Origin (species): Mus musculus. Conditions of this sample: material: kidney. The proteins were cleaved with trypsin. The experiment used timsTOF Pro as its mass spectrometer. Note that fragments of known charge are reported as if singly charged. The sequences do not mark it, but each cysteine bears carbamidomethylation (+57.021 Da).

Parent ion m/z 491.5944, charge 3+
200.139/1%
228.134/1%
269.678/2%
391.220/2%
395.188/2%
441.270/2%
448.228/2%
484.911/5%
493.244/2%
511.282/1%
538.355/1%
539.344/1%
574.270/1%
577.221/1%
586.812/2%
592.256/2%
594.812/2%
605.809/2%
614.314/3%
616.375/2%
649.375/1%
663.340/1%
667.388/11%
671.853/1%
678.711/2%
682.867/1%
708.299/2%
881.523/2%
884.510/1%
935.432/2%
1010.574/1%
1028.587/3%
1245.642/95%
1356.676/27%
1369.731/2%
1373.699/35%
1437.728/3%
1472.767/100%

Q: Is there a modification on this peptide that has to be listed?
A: Yes, this peptide has hydroxyisobutyrylation on K6.

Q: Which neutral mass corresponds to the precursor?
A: 1471.761 Da = 3 × (m/z − 1.00728).

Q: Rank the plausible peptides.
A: VQGCFK[hydroxyisobutyryl]EILHR (90%)

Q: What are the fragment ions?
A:
200.14 → a2
228.13 → b2
269.68 → y4++
395.19 → b6-NH3++
441.27 → y6++
538.36 → y4
592.26 → b5
594.81 → y8++
614.31 → y9-H2O++
649.38 → y5-H2O
667.39 → y5
881.52 → y6
935.43 → b7
1010.57 → y7-H2O
1028.59 → y7
1245.64 → y9
1356.68 → y10-NH3
1373.70 → y10
1472.77 → prec

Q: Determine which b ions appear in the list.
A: b2, b5 and b7.

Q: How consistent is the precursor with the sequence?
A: That is an error of +0.5 ppm, since the calculated m/z is 491.5941.

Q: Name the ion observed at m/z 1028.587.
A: The ion y7 gives the peak at m/z 1028.587; it corresponds to the last 7 residues (FKEILHR), charge 1+.